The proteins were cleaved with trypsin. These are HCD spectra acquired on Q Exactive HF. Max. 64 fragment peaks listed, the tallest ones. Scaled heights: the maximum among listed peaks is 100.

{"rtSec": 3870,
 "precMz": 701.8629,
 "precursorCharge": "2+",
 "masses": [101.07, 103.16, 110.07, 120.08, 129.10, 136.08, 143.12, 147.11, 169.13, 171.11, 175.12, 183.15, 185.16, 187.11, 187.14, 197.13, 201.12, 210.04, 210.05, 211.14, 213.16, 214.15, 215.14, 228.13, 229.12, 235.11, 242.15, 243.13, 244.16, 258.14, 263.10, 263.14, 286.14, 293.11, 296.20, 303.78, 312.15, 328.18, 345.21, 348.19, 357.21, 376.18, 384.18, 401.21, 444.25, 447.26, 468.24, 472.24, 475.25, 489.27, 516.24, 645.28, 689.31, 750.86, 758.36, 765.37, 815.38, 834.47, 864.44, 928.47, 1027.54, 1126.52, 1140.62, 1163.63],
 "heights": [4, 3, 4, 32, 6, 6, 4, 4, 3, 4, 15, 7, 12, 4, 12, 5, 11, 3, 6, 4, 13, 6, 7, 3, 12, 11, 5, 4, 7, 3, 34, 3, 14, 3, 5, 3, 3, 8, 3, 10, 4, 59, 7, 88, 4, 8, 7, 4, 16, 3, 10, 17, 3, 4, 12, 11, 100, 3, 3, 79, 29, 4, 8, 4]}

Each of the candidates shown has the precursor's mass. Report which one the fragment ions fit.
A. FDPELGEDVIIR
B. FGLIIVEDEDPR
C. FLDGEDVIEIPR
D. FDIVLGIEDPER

D (FDIVLGIEDPER).

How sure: 99%
Peak labels:
- 120.08: Imm-F
- 143.12: internal LG-28
- 171.11: internal LG
- 175.12: y1
- 185.16: internal IV-28
- 201.12: internal DI-28
- 213.16: internal IV
- 215.14: internal IE-28
- 229.12: internal DI
- 235.11: a2
- 243.13: internal IE
- 263.10: b2
- 328.18: internal DIV
- 348.19: a3
- 376.18: b3
- 384.18: y3-17
- 401.21: y3
- 447.26: a4
- 475.25: b4
- 516.24: y4
- 645.28: y5
- 758.36: y6
- 815.38: y7
- 928.47: y8
- 1027.54: y9
- 1140.62: y10